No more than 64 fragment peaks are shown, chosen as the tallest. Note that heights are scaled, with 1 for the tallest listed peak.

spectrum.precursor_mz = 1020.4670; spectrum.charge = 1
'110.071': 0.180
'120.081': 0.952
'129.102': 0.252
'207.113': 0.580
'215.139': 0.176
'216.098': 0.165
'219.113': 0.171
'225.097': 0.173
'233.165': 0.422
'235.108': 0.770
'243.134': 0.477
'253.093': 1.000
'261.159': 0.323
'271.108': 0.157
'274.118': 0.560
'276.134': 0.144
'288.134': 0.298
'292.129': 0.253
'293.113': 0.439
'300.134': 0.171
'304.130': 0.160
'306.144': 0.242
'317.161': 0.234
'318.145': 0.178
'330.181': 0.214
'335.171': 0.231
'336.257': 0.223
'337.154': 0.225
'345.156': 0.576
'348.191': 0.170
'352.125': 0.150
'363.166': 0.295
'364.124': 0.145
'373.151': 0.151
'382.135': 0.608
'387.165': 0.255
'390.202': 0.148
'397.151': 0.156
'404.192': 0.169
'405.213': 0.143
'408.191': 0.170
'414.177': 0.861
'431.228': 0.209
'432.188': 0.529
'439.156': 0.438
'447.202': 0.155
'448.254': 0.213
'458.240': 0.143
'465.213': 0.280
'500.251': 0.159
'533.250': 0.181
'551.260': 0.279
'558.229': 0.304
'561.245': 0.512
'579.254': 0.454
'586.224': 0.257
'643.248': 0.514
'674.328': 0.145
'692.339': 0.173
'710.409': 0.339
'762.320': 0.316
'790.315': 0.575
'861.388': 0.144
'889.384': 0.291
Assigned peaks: 235.108 (b2); 306.144 (b3); 363.166 (b4); 293.113 (y2-H2O); 345.156 (b4-H2O); 432.188 (b5-H2O); 579.254 (b6-H2O); 692.339 (b7-H2O); 207.113 (a2); 335.171 (a4); 216.098 (internal-AGS); 274.118 (internal-GSF-H2O); 276.134 (internal-FAG); 292.129 (internal-GSF); 330.181 (internal-SFL-H2O); 348.191 (internal-SFL); 390.202 (internal-FLE); 405.213 (internal-GSFL); 120.081 (F immonium)
Top candidate: SFAGSFLEY [high, 90%]
Mods: none | Elemental formula: C49H65N9O15 | Calculated monoisotopic mass: 1019.4600 Da | Precursor error: -0.3 ppm | Bond coverage: 3 of 8 | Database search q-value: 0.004 | Source protein: PWWP domain-containing DNA repair factor 3A (PWWP3A, Q2TAK8) | Observed mass: 1019.460 Da | Order taken from the database: S1-F2, S5-Y9

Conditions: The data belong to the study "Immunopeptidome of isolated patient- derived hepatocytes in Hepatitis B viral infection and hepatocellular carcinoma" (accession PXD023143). Taxon: Homo sapiens. No protease was added before measurement. The spectra come from Orbitrap Fusion Lumos, and fragmentation was by HCD.